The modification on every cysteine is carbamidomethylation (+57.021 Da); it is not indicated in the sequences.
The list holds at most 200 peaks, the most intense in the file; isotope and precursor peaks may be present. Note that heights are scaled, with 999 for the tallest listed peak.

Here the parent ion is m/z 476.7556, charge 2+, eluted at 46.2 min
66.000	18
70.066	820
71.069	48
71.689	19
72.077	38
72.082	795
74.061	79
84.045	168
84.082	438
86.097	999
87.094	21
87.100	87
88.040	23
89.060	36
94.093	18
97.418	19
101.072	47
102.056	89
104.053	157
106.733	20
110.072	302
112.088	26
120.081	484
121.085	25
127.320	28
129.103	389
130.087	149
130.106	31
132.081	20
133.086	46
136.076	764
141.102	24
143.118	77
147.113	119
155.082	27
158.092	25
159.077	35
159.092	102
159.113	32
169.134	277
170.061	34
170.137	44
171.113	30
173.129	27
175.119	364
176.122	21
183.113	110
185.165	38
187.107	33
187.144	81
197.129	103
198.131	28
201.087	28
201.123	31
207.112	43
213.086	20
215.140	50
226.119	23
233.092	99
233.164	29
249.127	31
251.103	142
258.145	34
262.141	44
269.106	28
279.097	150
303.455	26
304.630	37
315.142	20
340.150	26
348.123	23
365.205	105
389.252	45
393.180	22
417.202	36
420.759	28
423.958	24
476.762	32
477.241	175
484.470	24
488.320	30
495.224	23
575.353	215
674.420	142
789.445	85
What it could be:
1. YDVSVTLR (confidence 99%)
Modified residues: none
Cleavages seen: 6 of 7
Source protein: Ig-like domain-containing protein (SCN2B, A0ABI8A640)
Taxon: Felis catus
Residues the ladder does not order: T6-L7
Marked peaks: 72.082 = imm V, 74.061 = imm T, 86.097 = imm L/I, 87.100 = imm L/I 13C, 88.040 = imm D, 112.088 = imm R-17, 136.076 = imm Y, 158.092 = y1-17, 159.113 = internal VS-28, 173.129 = internal VT-28, 175.119 = y1, 176.122 = y1 13C, 183.113 = internal VT-18, 187.107 = internal VS, 187.144 = internal TL-28, 197.129 = internal TL-18, 198.131 = internal TL-18 13C, 201.123 = internal VT, 215.140 = internal TL, 251.103 = a2, 279.097 = b2, 389.252 = y3, 476.762 = precursor^2+, 488.320 = y4, 575.353 = y5, 674.420 = y6, 789.445 = y7

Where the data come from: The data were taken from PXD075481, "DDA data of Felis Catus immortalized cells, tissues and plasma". Biological source: Felis catus. Conditions of this sample: material: brain tissue; health: healthy. Proteins were proteolysed with trypsin. The fragmentation method was HCD, and the measurements were made on Q Exactive HF.